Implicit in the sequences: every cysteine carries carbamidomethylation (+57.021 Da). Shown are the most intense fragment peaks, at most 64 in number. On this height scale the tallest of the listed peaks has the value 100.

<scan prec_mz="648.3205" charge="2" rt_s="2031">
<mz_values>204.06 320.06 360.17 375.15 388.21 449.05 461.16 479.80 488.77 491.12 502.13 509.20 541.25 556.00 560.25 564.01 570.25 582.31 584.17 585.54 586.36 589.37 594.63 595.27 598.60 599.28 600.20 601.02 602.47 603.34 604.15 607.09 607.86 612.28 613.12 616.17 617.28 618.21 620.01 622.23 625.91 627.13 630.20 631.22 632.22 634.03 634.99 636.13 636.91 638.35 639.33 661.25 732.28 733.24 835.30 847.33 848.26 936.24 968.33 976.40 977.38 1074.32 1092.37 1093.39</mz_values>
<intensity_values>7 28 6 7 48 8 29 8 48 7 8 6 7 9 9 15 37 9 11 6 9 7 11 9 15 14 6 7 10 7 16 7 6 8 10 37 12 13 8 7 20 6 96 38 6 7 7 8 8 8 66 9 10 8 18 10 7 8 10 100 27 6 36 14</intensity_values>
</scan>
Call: VGM(diox)PTM(ox)AVTGVGK, 90%
Elemental formula: C53H94N14O19S2
Precursor error: +0.3 ppm
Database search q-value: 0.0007
Organism: Escherichia coli
Annotation: 204.06 = y2, 320.06 = b3, 360.17 = y4, 461.16 = y5, 479.80 = y10-18(2+), 488.77 = y10(2+), 560.25 = y6, 570.25 = y11(2+), 598.60 = y12(2+), 639.33 = precursor-18(2+), 835.30 = b8, 936.24 = b9, 976.40 = y10, 977.38 = y10 iso1, 1074.32 = b11-18, 1092.37 = b11, 1093.39 = b11 iso1

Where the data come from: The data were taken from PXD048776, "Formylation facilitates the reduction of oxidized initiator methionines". Organism of origin: Escherichia coli. Digest: trypsin. MS/MS fragmentation: CID. The fragment scans are low resolution (about ±0.5 m/z).